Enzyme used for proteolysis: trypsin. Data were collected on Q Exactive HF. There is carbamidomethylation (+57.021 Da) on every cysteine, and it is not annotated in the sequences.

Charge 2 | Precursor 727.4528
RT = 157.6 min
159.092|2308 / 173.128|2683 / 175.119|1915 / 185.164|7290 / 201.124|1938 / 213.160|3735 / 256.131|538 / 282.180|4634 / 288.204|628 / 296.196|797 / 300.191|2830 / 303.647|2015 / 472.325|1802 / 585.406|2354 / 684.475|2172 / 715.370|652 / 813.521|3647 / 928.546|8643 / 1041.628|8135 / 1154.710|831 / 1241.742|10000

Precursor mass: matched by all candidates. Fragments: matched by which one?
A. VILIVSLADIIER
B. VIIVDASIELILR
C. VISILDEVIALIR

Option C. Matching b and y ions: 3 for A, 4 for B and 12 for C.

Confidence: 0.99
Peak identities:
173.128 int. IS-CO
175.119 y1
185.164 a2
201.124 int. IS
213.160 b2
282.180 b3-H2O
288.204 y2
300.191 b3
472.325 y4
585.406 y5
684.475 y6
813.521 y7
928.546 y8
1041.628 y9
1154.710 y10
1241.742 y11